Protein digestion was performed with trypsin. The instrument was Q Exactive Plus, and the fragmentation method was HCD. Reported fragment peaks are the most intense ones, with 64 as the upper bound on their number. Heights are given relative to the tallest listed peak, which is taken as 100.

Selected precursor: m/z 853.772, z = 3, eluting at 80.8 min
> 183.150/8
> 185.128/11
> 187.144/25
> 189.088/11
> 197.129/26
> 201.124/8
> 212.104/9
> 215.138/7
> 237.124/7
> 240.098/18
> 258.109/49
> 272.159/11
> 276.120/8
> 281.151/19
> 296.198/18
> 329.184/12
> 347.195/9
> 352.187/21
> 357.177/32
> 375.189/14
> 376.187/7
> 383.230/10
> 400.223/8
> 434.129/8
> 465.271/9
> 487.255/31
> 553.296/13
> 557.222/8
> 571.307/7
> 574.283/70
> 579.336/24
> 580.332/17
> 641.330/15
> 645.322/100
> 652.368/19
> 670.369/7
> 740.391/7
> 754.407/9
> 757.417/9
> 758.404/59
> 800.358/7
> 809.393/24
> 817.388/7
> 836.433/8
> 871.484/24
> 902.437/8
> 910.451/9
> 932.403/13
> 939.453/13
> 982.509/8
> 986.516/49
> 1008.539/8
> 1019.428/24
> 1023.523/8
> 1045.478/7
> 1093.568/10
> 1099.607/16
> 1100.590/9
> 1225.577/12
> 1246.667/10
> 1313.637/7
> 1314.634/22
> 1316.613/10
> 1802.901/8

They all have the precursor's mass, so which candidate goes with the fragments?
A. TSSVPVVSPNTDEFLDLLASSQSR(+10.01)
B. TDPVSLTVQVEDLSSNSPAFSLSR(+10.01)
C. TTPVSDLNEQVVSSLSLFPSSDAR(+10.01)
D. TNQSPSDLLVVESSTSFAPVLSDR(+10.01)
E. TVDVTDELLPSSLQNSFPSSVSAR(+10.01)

Selected: A, TSSVPVVSPNTDEFLDLLASSQSR(+10.01).

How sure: 0.99
Peak assignments: 185.128 y1+; 189.088 b2+; 197.129 int. VP; 212.104 int. PN; 258.109 b3-H2O+; 272.159 y2+; 276.120 b3+; 296.198 int. VPV; 347.195 a4+; 357.177 b4-H2O+; 375.189 b4+; 376.187 int. FLD; 383.230 int. SVPV; 400.223 y3+; 487.255 y4+; 553.296 b6-H2O+; 557.222 int. PNTDE; 571.307 b6+; 574.283 y5+; 645.322 y6+; 652.368 b7-H2O+; 670.369 b7+; 740.391 y7-H2O+; 757.417 b8+; 758.404 y7+; 871.484 y8+; 986.516 y9+; 1099.607 y10+; 1246.667 y11+; 1313.637 b13+; 1802.901 y16+